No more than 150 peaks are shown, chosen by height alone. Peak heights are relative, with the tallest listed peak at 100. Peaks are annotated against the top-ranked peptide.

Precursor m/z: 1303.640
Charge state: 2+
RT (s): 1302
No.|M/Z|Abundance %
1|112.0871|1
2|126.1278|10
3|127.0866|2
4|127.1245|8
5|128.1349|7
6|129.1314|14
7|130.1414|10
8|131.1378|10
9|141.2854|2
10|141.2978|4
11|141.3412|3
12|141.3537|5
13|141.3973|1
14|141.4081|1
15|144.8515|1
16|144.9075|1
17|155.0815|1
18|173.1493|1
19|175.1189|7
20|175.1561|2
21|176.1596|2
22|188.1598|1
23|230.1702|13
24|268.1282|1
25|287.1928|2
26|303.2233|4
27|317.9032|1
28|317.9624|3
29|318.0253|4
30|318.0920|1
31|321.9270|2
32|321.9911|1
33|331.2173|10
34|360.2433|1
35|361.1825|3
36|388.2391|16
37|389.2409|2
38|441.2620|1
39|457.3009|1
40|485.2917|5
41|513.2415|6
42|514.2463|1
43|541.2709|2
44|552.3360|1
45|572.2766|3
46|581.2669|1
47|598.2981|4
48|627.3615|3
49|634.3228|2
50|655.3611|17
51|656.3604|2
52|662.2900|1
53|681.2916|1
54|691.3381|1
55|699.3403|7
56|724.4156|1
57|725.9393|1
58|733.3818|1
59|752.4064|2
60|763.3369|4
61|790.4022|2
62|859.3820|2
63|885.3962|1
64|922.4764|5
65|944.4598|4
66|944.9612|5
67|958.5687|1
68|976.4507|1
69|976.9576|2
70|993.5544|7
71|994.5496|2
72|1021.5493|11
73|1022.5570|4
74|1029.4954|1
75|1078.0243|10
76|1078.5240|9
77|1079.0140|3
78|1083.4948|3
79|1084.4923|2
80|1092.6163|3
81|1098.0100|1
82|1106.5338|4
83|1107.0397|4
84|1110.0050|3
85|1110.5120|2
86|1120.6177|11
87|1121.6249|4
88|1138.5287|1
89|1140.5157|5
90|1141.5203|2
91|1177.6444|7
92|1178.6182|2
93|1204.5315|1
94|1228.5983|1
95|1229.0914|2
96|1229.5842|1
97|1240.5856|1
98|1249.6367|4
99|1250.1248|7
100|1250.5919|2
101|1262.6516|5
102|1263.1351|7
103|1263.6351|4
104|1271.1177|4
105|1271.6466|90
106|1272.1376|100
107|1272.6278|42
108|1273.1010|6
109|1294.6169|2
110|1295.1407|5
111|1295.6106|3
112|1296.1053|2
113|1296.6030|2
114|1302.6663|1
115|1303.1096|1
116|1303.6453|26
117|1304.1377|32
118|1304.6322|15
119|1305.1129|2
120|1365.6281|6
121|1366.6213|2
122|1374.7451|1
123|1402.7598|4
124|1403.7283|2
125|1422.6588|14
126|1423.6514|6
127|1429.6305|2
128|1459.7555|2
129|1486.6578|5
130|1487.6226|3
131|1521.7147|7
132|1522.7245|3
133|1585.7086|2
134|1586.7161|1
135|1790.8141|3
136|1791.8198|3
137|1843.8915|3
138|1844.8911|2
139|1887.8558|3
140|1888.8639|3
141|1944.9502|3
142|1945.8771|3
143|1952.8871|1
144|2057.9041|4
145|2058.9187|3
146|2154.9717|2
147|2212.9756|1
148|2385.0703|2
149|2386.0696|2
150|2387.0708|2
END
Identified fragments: 1304.1377 (parent^2+ iso1) | 1303.6453 (parent^2+) | 655.3611 (b5) | 388.2391 (b2) | 1304.6322 (parent^2+ iso2) | 1422.6588 (y15-64) | 129.1314 (reporter) | 230.1702 (intact tag) | 1021.5493 (b9) | 1120.6177 (b10) | 1078.0243 (y23-64^2+) | 131.1378 (reporter) | 130.1414 (reporter) | 126.1278 (reporter) | 331.2173 (b1) | 1078.5240 (y23-64^2+ iso1) | 127.1245 (reporter) | 993.5544 (a9) | 128.1349 (reporter) | 699.3403 (y7-64) | 1177.6444 (b11) | 175.1189 (y1) | 1423.6514 (y15-64 iso1) | 1365.6281 (y14-64) | 485.2917 (b3) | 944.9612 (y20-64^2+ iso1) | 1486.6578 (y15) | 1295.1407 (parent-17^2+) | 922.4764 (b8) | 1121.6249 (b10 iso1) | 1106.5338 (y24-64^2+) | 1402.7598 (b13) | 1022.5570 (b9 iso1) | 1107.0397 (y24-64^2+ iso1) | 303.2233 (a1) | 944.4598 (y20-64^2+) | 763.3369 (y7) | 1944.9502 (b19) | 627.3615 (a5) | 361.1825 (y3) | 1110.0050 (y23^2+) | 1092.6163 (a10) | 656.3604 (b5 iso1) | 1459.7555 (b14) | 976.9576 (y20^2+ iso1) | 1110.5120 (y23^2+ iso1) | 1294.6169 (parent-18^2+) | 541.2709 (y5-64) | 994.5496 (a9 iso1) | 752.4064 (b6) | 389.2409 (b2 iso1) | 1585.7086 (y16) | 1366.6213 (y14-64 iso1) | 1429.6305 (y14) | 1586.7161 (y16 iso1) | 976.4507 (y20^2+) | 662.2900 (y6) | 457.3009 (a3) | 1138.5287 (y24^2+) | 1204.5315 (y12) | 360.2433 (a2) | 268.1282 (internal GPP(+15.99)) | 724.4156 (a6) | 112.0871 (Imm-R-17)
Peptide matches:
1. (+229.16)-TGPP(+15.99)GPP(+15.99)GVVGPQGPTGETGPM(+15.99)GER - 60%
2. (+229.16)-TGPP(+15.99)GPP(+15.99)GVVGPQGPTGETGP(+15.99)MGER - 15%
The fragments leave the site open.

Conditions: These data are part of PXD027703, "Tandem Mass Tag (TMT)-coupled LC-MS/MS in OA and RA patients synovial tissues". This one is from Homo sapiens. The sample: run type: fraction series; material: synovial tissue; mixed groups: rheumatoid arthritis pools and osteoarthritis pools; extract: high pH reversed-phase peptide fraction. The proteins underwent trypsin digestion. Fragmentation was carried out by HCD, with Q Exactive as the instrument.